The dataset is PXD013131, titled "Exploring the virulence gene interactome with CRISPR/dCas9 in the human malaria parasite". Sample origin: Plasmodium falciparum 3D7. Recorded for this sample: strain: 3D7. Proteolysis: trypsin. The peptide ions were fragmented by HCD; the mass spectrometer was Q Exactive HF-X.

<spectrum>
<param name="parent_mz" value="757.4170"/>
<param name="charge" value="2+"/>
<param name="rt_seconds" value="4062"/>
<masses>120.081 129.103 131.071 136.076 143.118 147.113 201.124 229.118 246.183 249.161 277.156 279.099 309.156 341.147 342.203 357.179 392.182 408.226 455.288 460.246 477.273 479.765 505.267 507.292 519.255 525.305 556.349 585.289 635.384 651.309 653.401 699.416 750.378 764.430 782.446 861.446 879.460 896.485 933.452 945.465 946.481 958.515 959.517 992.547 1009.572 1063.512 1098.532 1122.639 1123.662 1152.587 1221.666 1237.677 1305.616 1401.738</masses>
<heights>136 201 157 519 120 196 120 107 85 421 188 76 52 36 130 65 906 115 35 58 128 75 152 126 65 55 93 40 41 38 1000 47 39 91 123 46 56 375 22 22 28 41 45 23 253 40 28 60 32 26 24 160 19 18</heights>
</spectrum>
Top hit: LYDLLNEPPNVVK (prob. 99%)
Monoisotopic mass: 1512.8188 Da | Bonds covered: 9 of 12 | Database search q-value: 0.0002 | Measured neutral mass: 1512.819 Da
Fragment matches: 129.103: y1-H2O; 136.076: imm(Y); 147.113: y1; 201.124: int. DL-CO; 229.118: int. DL; 246.183: y2; 249.161: a2; 277.156: b2; 279.099: int. YD; 309.156: int. PPN; 341.147: int. NEP; 342.203: int. DLL; 357.179: int. LNE; 392.182: b3; 408.226: int. PPNV; 477.273: a4; 505.267: b4; 507.292: int. PPNVV; 556.349: y5; 653.401: y6; 764.430: y7-H2O; 782.446: y7; 861.446: b7; 879.460: y8-NH3; 896.485: y8; 992.547: y9-NH3; 1009.572: y9; 1237.677: y11